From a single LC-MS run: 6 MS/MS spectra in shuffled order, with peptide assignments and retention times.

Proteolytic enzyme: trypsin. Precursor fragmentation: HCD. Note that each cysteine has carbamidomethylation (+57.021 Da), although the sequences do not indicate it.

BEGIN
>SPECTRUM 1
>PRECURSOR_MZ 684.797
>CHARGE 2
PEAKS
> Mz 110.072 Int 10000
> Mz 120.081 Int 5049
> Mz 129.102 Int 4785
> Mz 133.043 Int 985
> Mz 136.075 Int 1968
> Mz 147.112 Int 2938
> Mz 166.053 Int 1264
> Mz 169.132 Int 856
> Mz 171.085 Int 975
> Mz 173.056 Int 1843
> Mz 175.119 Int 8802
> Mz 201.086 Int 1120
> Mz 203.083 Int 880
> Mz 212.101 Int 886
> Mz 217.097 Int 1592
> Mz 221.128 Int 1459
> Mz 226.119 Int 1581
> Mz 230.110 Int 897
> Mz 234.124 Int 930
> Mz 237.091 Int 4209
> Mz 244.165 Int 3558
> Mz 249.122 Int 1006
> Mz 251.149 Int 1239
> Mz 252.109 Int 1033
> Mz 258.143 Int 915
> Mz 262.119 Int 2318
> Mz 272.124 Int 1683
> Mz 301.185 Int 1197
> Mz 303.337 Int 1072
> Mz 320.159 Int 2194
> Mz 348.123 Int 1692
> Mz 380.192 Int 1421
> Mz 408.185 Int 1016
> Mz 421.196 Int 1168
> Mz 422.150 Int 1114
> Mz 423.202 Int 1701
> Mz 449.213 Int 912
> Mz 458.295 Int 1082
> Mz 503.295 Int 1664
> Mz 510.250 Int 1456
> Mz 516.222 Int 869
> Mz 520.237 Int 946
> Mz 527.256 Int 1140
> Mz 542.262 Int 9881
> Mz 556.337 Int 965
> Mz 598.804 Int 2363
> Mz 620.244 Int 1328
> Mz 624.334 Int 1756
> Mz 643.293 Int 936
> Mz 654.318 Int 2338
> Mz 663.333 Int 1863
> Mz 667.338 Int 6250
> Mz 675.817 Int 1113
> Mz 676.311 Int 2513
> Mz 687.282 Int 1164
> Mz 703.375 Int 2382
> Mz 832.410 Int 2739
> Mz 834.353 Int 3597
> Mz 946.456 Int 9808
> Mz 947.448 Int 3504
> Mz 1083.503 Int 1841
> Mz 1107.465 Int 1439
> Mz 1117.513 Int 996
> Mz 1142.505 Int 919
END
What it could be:
1) FNCLFCNHEK (prob. 99%)
Peaks accounted for: 110.072 = imm(H) | 120.081 = imm(F) | 129.102 = y1-H2O | 834.353 = y6 | 947.448 = y7 | 147.112 = y1 | 262.119 = b2 | 1107.465 = y8 | 687.282 = y5 | 527.256 = y4 | 422.150 = b3 | 133.043 = imm(C(cam)) | 234.124 = a2 | 258.143 = y2-H2O
RT (min): 53.4

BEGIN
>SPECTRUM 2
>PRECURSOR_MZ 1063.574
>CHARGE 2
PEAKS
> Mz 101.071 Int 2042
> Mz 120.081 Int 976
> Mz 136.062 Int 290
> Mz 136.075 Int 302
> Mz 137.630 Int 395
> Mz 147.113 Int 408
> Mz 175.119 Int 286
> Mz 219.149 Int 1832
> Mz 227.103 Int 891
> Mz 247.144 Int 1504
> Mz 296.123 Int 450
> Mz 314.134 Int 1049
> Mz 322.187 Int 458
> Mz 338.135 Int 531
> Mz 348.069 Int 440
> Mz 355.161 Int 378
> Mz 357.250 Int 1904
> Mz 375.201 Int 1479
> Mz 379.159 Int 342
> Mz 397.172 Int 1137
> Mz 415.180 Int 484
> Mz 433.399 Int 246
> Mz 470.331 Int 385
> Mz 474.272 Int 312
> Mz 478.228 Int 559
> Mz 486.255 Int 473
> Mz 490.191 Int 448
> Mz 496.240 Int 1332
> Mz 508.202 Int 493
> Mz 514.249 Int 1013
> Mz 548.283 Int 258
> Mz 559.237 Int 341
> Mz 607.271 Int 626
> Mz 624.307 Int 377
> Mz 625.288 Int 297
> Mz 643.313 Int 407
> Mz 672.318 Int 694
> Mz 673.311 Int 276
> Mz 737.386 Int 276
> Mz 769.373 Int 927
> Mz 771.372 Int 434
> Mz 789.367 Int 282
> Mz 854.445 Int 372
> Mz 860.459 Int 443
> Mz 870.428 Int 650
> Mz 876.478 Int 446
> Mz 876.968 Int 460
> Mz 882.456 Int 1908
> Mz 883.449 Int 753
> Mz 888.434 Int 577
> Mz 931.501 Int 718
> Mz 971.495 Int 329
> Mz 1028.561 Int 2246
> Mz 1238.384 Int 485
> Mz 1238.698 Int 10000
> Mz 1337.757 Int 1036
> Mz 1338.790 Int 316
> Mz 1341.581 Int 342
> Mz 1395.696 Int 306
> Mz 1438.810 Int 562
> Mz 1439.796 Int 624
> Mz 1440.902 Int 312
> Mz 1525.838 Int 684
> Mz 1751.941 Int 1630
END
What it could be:
1) FVQPESTVPLPASSSEIPIK (prob. 99%)
Peaks accounted for: 1238.698 = y12 | 1028.561 = y10 | 101.071 = imm(Q) | 357.250 = y3 | 219.149 = a2 | 1751.941 = y17 | 247.144 = b2 | 375.201 = b3 | 314.134 = int. PES | 1337.757 = y13 | 514.249 = int. PESTV | 120.081 = imm(F) | 227.103 = int. PE | 931.501 = y9 | 1525.838 = y15 | 870.428 = b8-H2O | 888.434 = b8 | 1438.810 = y14 | 415.180 = int. PEST | 296.123 = int. PES-H2O | 876.478 = y17 2+ | 860.459 = y8 | 771.372 = b7-H2O | 147.113 = y1 | 470.331 = y4 | 355.161 = int. QPE | 559.237 = int. PASSSE | 789.367 = b7
RT (min): 102.5

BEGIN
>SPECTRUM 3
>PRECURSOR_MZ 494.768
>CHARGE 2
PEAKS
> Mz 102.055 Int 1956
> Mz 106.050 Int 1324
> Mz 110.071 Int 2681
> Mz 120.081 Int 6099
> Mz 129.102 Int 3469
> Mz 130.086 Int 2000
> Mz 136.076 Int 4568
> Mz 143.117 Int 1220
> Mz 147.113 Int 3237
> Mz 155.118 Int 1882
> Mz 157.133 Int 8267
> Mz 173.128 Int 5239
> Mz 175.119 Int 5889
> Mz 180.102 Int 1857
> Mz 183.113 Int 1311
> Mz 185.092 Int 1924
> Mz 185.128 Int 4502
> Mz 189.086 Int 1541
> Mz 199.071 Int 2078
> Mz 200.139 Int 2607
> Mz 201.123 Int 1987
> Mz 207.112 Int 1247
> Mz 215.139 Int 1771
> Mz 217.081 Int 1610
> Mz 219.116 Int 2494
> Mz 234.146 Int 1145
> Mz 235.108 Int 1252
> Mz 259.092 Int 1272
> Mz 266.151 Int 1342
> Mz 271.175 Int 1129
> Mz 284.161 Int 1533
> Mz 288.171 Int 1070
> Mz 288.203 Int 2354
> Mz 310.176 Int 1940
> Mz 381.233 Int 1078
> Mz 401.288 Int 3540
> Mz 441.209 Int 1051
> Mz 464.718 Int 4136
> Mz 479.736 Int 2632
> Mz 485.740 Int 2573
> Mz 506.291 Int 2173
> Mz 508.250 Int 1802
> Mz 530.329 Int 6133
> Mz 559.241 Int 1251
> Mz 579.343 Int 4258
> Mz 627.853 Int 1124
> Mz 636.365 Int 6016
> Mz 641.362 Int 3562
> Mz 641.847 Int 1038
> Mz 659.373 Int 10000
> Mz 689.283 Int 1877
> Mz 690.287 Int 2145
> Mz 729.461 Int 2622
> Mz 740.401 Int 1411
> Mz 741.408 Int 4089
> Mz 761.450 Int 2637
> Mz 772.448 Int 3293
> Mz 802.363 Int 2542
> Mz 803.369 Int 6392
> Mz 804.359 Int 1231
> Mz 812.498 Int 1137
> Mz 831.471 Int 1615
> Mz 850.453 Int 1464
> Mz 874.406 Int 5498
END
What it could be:
1) ESIEELLR (prob. 99%)
Peaks accounted for: 659.373 = y5 | 530.329 = y4 | 175.119 = y1 | 641.362 = y5-H2O | 401.288 = y3 | 772.448 = y6 | 288.203 = y2 | 199.071 = b2-H2O | 102.055 = a1 | 217.081 = b2 | 189.086 = a2 | 271.175 = y2-NH3
RT (min): 89.8

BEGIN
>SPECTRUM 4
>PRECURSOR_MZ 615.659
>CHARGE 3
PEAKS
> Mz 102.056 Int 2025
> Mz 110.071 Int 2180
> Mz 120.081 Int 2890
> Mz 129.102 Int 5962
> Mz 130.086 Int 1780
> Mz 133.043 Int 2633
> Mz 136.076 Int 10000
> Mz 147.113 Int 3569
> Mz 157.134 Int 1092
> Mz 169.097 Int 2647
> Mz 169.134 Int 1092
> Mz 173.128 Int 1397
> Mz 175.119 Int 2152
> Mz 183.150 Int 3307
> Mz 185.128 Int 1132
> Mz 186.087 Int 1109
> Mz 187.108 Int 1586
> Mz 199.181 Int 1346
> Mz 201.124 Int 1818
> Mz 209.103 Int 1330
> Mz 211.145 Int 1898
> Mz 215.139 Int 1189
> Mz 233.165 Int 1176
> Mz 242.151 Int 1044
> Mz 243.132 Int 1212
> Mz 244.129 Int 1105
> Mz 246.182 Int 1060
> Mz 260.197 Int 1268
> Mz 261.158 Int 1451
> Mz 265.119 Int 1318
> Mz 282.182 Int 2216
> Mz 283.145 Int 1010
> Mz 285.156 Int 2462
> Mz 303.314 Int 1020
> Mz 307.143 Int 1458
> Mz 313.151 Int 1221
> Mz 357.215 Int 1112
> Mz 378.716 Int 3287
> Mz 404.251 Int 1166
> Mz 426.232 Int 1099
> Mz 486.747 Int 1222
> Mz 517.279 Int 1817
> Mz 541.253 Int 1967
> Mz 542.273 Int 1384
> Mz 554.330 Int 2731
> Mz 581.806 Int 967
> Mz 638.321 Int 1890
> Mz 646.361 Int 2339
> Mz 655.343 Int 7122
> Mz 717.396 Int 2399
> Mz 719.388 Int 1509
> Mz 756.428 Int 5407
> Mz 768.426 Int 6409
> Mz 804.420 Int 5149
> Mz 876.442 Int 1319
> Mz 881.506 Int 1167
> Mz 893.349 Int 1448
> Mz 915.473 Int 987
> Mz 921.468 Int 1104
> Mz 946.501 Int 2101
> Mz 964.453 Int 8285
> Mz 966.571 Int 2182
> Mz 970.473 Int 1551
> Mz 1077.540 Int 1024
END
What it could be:
1) DVKPTNILCSANQGTVK (prob. 99%)
Peaks accounted for: 964.453 = y9 | 655.343 = b6 | 768.426 = b7 | 129.102 = y1-H2O | 804.420 = y8 | 147.113 = y1 | 133.043 = imm(C(cam)) | 717.396 = y7 | 646.361 = y6 | 638.321 = b6-NH3 | 130.086 = y1-NH3 | 187.108 = a2 | 313.151 = int. PTN | 881.506 = b8 | 404.251 = y4 | 426.232 = int. PTNI | 246.182 = y2 | 1077.540 = y10
RT (min): 69.4

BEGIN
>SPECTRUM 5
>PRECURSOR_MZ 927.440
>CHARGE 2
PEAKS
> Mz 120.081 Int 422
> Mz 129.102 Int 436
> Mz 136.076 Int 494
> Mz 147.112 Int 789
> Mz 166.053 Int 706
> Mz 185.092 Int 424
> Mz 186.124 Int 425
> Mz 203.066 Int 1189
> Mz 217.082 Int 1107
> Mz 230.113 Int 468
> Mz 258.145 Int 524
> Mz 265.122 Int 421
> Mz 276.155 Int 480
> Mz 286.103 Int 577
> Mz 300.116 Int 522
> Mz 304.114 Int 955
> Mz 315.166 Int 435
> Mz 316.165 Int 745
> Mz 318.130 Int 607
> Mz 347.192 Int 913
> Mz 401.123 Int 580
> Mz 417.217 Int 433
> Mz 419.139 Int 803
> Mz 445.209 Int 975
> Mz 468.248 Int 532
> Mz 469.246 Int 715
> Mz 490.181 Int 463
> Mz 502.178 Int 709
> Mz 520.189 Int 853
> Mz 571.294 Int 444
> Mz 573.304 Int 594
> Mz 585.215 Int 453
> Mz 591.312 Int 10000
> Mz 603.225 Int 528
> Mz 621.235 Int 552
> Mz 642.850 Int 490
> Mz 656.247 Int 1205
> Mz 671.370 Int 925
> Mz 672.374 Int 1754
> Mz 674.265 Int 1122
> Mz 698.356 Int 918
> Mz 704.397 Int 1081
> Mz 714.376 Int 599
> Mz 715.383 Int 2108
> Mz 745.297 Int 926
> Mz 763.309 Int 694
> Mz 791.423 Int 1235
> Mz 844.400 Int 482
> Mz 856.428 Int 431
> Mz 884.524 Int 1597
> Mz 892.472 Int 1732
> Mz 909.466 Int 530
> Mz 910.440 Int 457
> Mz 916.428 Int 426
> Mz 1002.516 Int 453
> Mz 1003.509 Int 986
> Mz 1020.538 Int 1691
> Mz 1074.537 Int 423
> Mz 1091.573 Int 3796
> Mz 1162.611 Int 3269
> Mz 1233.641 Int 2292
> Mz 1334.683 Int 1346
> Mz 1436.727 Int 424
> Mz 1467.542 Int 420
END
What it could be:
1) SDTDTTAAAQTSLPFAEK (prob. 99%)
Peaks accounted for: 591.312 = y5 | 1091.573 = y10 | 1162.611 = y11 | 1233.641 = y12 | 892.472 = y8 | 1020.538 = y9 | 1334.683 = y13 | 791.423 = y7 | 203.066 = b2 | 674.265 = b7-H2O | 217.082 = int. DT | 704.397 = y6 | 1003.509 = y9-NH3 | 445.209 = int. PFAE | 304.114 = b3 | 745.297 = b8-H2O | 347.192 = y3 | 520.189 = b5 | 419.139 = b4 | 147.112 = y1 | 316.165 = int. PFA | 502.178 = b5-H2O | 763.309 = b8 | 318.130 = int. TDT | 573.304 = y5-H2O | 286.103 = b3-H2O | 621.235 = b6 | 603.225 = b6-H2O | 258.145 = y2-H2O | 300.116 = int. TDT-H2O | 276.155 = y2 | 230.113 = int. QT | 1002.516 = y9-H2O | 129.102 = y1-H2O | 315.166 = int. TAAA | 1074.537 = y10-NH3 | 120.081 = imm(F)
RT (min): 82.1

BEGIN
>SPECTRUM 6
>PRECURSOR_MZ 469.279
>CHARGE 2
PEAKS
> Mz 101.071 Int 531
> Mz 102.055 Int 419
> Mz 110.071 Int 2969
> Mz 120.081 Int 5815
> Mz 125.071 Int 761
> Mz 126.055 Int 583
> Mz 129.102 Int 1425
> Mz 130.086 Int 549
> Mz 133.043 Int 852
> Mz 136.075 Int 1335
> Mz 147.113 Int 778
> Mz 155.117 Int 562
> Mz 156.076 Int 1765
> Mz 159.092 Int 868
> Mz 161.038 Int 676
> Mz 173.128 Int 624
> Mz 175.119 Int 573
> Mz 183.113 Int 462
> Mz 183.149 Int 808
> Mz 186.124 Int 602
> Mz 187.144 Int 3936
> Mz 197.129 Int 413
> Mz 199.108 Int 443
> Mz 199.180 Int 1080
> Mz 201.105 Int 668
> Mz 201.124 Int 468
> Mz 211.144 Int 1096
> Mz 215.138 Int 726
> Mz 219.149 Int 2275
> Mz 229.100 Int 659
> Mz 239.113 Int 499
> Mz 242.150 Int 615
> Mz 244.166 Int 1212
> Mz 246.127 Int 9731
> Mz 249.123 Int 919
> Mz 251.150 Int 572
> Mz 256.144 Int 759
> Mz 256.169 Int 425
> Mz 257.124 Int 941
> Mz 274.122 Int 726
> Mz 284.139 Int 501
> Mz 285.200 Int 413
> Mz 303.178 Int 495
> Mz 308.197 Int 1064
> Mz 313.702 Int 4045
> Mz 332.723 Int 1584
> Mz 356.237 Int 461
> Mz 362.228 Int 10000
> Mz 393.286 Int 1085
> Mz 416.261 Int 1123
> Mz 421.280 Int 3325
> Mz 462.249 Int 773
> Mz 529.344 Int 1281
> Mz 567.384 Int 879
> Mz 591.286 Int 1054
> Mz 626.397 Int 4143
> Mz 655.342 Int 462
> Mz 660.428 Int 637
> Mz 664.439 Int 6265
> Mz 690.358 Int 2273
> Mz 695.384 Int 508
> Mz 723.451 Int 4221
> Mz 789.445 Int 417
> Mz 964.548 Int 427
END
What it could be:
1) CIPPLLPK (prob. 95%)
Peaks accounted for: 246.127 = a2 | 664.439 = y6 | 421.280 = int. IPPL | 332.723 = y6 2+ | 129.102 = y1-H2O | 244.166 = y2 | 308.197 = int. IPP | 567.384 = y5 | 133.043 = a1 | 147.113 = y1 | 274.122 = b2 | 130.086 = y1-NH3
RT (min): 78.7